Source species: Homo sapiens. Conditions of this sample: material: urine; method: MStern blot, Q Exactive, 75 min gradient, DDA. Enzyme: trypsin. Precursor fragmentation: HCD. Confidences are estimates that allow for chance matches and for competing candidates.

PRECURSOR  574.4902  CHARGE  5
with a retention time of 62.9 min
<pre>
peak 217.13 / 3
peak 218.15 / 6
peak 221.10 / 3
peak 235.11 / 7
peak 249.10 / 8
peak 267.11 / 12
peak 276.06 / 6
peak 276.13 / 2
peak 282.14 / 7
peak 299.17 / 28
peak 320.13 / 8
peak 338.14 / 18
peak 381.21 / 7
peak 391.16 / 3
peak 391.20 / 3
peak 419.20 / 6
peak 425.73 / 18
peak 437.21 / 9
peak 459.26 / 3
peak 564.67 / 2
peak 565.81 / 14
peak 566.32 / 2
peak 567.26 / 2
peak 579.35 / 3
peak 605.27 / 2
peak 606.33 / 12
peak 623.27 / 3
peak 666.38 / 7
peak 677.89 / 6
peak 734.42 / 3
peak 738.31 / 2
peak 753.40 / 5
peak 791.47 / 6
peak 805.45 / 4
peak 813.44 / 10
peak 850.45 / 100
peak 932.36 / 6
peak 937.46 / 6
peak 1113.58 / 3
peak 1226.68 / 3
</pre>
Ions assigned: 218.15 is y2, 381.21 is y3, 579.35 is y5, 666.38 is y6, 813.44 is y7, 1113.58 is y10, 1226.68 is y11, 677.89 is y12^2+, 734.42 is y13^2+, 267.11 is b2, 338.14 is b3, 437.21 is b4, 623.27 is b6, 738.31 is b7, 249.10 is b2-H2O, 320.13 is b3-H2O, 419.20 is b4-H2O, 605.27 is b6-H2O, 391.16 is int. DFQ
Candidate sequences:
1) EHAVEGDC(cam)DFQLLKLDGKFSVVYAK	confident, 99%
Chemical formula: C129H198N32O40S
Theoretical neutral mass: 2867.4164 Da
Intensity explained: 33%
Bonds covered: 14 of 24
Species: Homo sapiens
Measured neutral mass: 2867.415 Da
Order not shown by the fragments: E1-H2, E5-G6, C8-L12, D16-K18, A24-K25